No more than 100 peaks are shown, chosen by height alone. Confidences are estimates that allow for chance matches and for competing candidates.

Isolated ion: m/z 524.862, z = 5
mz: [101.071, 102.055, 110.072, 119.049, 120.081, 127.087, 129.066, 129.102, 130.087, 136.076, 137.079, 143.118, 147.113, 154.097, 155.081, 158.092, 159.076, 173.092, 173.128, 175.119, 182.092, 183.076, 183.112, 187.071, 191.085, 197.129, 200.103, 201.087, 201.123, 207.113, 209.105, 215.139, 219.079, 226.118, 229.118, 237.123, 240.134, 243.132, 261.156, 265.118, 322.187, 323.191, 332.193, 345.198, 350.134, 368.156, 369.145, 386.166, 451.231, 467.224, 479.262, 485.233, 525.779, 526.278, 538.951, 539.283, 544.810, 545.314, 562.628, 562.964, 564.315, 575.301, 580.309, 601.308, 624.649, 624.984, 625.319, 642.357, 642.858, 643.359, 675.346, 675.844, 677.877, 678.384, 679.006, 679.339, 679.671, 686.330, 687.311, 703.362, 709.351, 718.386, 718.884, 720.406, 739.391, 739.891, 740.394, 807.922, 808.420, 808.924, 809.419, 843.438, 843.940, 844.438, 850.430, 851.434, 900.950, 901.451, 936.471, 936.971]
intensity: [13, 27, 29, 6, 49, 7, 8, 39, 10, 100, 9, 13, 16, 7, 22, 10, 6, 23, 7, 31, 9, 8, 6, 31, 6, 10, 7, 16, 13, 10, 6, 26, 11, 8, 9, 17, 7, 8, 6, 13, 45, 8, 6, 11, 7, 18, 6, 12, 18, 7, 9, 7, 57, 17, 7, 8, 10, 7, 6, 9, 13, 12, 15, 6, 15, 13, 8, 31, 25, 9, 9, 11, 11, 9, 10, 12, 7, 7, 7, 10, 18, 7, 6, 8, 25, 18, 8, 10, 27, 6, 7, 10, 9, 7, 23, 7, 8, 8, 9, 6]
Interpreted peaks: 101.07 -> a1, 102.06 -> immonium E, 110.07 -> immonium H, 120.08 -> immonium F, 129.07 -> internal-AG, 136.08 -> immonium Y, 137.08 -> immonium Y isotope, 158.09 -> y1-NH3, 159.08 -> internal-GE-CO, 173.13 -> internal-VT-CO, 175.12 -> y1, 182.09 -> b2-H2O, 183.08 -> b2-NH3, 183.11 -> internal-VT-H2O, 187.07 -> internal-GE, 200.10 -> b2, 201.12 -> internal-VT, 209.11 -> internal-AH, 215.14 -> internal-IE-CO, 226.12 -> y3 2+, 229.12 -> internal-EV, 237.12 -> internal-TY-CO, 243.13 -> internal-IE, 265.12 -> internal-TY, 322.19 -> y2, 323.19 -> y2 isotope, 332.19 -> y5 2+, 350.13 -> internal-YAD, 368.16 -> b4-H2O, 369.15 -> b4-NH3, 386.17 -> b4, 451.23 -> y3, 467.22 -> b5-H2O, 485.23 -> b5, 538.95 -> y13 3+, 539.28 -> y13 3+ isotope, 562.63 -> y14 3+, 562.96 -> y14 3+ isotope, 564.32 -> y4, 624.65 -> y16 3+, 624.98 -> y16 3+ isotope, 625.32 -> y16 3+ 2nd isotope, 675.35 -> y11 2+, 675.84 -> y11 2+ isotope, 679.01 -> y17 3+, 679.34 -> y17 3+ isotope, 679.67 -> y17 3+ 2nd isotope, 686.33 -> b19 3+, 720.41 -> y6, 739.39 -> y12 2+, 739.89 -> y12 2+ isotope, 740.39 -> y12 2+ 2nd isotope, 807.92 -> y13 2+, 843.44 -> y14 2+, 843.94 -> y14 2+ isotope, 844.44 -> y14 2+ 2nd isotope, 900.95 -> y15 2+, 901.45 -> y15 2+ isotope, 936.47 -> y16 2+, 936.97 -> y16 2+ isotope
Peptide call: QAGEVTYADAHKERTNEGVIEFR
P(correct): 99%
Intensity explained: 60% | Protein match: Serine/arginine-rich splicing factor 6 (SRSF6, Q13247) | Residues: 132-154 | Protein's organism: Homo sapiens

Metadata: The sample was prepared from Homo sapiens. Experimental condition: material: peripheral blood mononuclear cells; treatment: inflammatory stimulation plus dexamethasone; extract: nuclear proteins; method: Q Exactive LC-MS/MS. Protease for the digest: trypsin. Fragmentation used: HCD.